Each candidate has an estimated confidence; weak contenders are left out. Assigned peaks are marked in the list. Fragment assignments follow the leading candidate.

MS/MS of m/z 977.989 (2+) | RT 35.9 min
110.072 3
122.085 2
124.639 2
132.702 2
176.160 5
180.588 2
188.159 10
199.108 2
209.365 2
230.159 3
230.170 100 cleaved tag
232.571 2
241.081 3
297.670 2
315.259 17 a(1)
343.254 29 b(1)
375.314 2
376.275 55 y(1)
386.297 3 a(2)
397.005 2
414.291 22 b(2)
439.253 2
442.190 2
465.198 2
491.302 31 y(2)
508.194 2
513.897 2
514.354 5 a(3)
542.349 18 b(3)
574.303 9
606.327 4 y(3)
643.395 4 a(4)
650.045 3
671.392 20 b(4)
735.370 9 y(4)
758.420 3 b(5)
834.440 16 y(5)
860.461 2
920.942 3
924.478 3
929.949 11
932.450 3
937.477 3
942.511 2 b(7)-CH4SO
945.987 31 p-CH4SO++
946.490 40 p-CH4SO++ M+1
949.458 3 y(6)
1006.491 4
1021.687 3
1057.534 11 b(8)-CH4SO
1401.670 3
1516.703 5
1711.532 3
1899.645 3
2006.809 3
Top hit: (+229.16)-LAQESTM(+15.99)DVEN(+0.98)DK(+229.16)
Match confidence: confident, 99%
Formula: C75[13C]8H137N17[15N]2O32S
Calculated monoisotopic mass: 1953.9607 Da
From protein: Myosin-1 (Myh1, Q5SX40)
Position in protein: 1068-1080
Observed mass: 1953.963 Da

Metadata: The specimen is from Mus musculus. Proteome profiling of tibialis anterior muscle from wild-type C57BL/6 mice and two dystrophin-deficient Duchenne muscular dystrophy models (mdx and mdx52) at three ages, with three mice per group. Each age was analysed as one TMT10 set containing all three genotypes, then fractionated by peptide isoelectric focusing. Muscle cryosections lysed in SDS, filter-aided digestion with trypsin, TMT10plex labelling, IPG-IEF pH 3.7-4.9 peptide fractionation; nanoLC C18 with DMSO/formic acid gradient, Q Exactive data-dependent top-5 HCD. Sample details: strain: C57BL/6 background; material: tibialis anterior muscle; health: mixed: healthy and Duchenne muscular dystrophy models; time: 16 weeks of age; multiplexed genotypes: wild type, mdx, mdx52 (3 mice each); fraction: IEF fraction 07. Digestion: trypsin. Instrument: Q Exactive, HCD.